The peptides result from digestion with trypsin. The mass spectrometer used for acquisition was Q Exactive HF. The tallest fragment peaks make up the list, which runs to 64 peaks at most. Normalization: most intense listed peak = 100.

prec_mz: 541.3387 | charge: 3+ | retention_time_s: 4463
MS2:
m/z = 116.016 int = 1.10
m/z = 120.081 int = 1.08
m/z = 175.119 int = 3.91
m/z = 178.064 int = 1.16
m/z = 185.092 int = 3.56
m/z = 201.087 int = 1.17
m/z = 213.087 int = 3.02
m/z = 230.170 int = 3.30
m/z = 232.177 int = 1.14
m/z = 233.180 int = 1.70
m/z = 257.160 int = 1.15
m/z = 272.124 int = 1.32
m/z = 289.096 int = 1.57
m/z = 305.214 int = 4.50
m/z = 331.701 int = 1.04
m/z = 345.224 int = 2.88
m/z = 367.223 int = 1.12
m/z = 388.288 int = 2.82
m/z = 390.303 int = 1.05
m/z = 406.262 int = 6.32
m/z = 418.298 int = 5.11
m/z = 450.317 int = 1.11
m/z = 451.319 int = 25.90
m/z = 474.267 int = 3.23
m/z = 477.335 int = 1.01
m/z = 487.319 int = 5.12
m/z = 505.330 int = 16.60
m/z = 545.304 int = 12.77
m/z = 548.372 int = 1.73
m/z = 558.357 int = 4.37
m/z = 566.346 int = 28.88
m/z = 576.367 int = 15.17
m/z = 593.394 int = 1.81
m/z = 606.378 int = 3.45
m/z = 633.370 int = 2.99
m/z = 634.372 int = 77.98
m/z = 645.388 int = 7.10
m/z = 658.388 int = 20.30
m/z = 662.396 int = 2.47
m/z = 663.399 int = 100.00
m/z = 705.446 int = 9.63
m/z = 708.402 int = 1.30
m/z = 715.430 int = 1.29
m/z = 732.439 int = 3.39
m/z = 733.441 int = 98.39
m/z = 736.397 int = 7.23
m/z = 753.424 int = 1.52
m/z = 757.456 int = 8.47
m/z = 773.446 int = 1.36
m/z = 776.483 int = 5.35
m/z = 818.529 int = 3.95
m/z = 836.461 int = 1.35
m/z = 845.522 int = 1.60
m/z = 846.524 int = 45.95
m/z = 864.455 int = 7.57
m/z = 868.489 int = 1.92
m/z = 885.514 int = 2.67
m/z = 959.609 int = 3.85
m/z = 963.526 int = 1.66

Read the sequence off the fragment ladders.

Since the precursor at m/z 541.3387 has charge 3+, its neutral mass is 1620.994 Da.

y ladder, read from the C-terminal end, beginning with water plus a proton (19.018):
y1 451.319: +432.301 = K(+304.21)
y2 566.346: +115.027 = D
y3 663.399: +97.053 = P
y4 776.483: +113.084 = L/I
From the last y ion to the whole peptide (MH+): 845.52 = an unresolved gap

b-ion ladder, read starting at the N-terminus, from a single proton (1.007):
b1 406.262: +405.255 = T with the terminal +304.21
b2 505.330: +99.068 = V
b3 634.372: +129.042 = E
b4 733.441: +99.069 = V
b5 846.524: +113.083 = L/I
b6 959.609: +113.085 = L/I
Delta mass, final b ion to full peptide (MH+ minus water): 644.38 = an unresolved gap

(+304.21)-TVEVLLPDK(+304.21), calculated mass 1620.995 Da, is the peptide that was matched. Telling L from I takes more than these masses.

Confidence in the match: 99%
Assignments: y1 (451.319), y2 (566.346), y3 (663.399), y4 (776.483), b1 (406.262), b2 (505.330), b3 (634.372), b4 (733.441), b5 (846.524), b6 (959.609), y3-18 (645.388), b2-18 (487.319), b4-18 (715.430), a2 (477.335), a3 (606.378), a4 (705.446), a5 (818.529), int PD-28 (185.092), int PD (213.087), intact tag (305.214)